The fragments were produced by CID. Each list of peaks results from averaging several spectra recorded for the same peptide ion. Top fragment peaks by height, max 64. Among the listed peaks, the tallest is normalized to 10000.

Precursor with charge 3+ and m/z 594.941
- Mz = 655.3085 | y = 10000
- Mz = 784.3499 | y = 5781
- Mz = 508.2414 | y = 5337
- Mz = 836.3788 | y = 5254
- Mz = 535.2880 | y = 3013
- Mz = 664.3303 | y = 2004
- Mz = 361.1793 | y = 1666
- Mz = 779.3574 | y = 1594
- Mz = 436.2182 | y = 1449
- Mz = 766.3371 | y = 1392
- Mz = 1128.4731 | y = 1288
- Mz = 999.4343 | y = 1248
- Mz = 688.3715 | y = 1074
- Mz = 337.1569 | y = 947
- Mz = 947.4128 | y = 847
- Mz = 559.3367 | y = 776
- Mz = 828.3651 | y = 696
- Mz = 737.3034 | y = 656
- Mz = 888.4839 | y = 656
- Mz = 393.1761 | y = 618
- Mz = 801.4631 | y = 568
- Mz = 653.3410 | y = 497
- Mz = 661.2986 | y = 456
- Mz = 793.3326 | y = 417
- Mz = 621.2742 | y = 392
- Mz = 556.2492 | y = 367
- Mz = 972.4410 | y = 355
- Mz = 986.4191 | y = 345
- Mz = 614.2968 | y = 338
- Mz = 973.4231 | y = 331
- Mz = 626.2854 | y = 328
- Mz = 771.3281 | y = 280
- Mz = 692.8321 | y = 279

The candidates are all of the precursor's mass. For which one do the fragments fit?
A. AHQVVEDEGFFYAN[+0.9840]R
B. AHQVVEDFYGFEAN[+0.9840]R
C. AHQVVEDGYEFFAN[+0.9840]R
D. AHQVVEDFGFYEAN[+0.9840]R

(C)

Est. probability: 0.99
Peak identities:
337.1569: b3
361.1793: y3
436.2182: b4
508.2414: y4
535.2880: b5
655.3085: y5
664.3303: b6
766.3371: y6-H2O
779.3574: b7
784.3499: y6
836.3788: b8
947.4128: y7
986.4191: y8-H2O
999.4343: b9
1128.4731: b10